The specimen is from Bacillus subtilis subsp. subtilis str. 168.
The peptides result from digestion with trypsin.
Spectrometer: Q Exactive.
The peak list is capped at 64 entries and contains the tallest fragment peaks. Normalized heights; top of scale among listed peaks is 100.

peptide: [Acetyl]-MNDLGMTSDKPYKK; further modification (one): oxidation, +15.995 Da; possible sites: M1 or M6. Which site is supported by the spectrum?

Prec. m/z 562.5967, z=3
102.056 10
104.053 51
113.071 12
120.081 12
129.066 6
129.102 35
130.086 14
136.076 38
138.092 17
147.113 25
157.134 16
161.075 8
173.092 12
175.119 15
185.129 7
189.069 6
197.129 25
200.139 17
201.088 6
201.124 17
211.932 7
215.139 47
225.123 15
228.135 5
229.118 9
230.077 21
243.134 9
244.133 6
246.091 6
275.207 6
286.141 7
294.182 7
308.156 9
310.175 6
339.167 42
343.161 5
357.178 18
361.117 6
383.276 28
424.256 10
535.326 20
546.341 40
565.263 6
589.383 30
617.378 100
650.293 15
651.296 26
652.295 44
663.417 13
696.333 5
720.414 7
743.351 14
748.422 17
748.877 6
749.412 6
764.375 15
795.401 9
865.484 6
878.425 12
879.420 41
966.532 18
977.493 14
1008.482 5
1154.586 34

A fit to y13(2+) at 748.877 and y10 at 1154.586 is obtained with M1 and not with M6. The modification sits at M1, so the peptide is [Acetyl]-M[Oxidation]NDLGMTSDKPYKK.

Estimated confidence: strong, 90%
Assigned peaks: 147.113 = y1 | 275.207 = y2 | 535.326 = y4 | 663.417 = y5 | 865.484 = y7 | 966.532 = y8 | 1154.586 = y10 | 748.877 = y13(2+) | 129.102 = y1-18 | 130.086 = y1-17 | 286.141 = internal DLG | 343.161 = internal NDL | 104.053 = imm(M) | 136.076 = imm(Y)